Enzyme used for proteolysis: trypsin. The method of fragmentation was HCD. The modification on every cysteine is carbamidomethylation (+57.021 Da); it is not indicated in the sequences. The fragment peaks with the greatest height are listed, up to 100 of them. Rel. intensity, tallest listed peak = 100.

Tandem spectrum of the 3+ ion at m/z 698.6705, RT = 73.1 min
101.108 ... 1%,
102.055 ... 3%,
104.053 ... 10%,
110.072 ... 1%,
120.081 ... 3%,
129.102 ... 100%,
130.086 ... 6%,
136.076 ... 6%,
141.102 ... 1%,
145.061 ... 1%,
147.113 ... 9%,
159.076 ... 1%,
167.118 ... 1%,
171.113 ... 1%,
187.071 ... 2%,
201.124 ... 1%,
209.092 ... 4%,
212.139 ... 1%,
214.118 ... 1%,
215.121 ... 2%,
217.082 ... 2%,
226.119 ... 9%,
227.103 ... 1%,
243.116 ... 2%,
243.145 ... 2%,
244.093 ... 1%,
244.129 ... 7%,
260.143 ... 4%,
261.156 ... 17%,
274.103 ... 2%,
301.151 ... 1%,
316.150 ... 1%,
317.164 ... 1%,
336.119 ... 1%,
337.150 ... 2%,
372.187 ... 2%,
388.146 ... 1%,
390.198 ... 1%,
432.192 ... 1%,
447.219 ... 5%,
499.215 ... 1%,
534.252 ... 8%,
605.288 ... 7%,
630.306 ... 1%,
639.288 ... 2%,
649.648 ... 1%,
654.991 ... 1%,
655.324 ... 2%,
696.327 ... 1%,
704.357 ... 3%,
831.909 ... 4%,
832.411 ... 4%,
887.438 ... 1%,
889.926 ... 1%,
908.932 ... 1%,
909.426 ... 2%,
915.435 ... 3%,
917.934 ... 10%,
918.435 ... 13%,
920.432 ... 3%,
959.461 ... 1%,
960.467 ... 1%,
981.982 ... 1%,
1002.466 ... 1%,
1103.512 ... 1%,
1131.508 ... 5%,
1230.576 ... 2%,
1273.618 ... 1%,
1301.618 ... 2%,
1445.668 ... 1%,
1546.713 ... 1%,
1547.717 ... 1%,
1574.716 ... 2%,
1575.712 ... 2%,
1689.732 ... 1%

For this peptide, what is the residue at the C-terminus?
K, lysine.

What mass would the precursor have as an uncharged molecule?
Using (m/z − 1.00728) × 3, the mass is 2092.990 Da.

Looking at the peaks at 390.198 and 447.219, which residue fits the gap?
The gap equals 57.021 and corresponds to glycine (G), which has a residue mass of 57.021.

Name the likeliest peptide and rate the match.
MKGDYFRYLSEVASGENK, confident, 99%

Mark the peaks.
101.108	imm K
102.055	imm E
104.053	imm M
120.081	imm F
129.102	y1-H2O
130.086	y1-NH3
136.076	imm Y
147.113	y1
243.116	b2-NH3
243.145	y2-H2O
244.129	y2-NH3
260.143	b2
261.156	y2
274.103	internal-SGE
301.151	internal-KGD
316.150	internal-SEV
317.164	b3
336.119	internal-GDY
372.187	y3-H2O
388.146	internal-SGEN
390.198	y3
432.192	b4
447.219	y4
534.252	y5
605.288	y6
630.306	internal-YFRY
654.991	y17+++
655.324	y17+++ 13C
704.357	y7
831.909	y14++
832.411	y14++ 13C
909.426	y16-NH3++
917.934	y16++
918.435	y16++ 13C
920.432	y9
981.982	y17++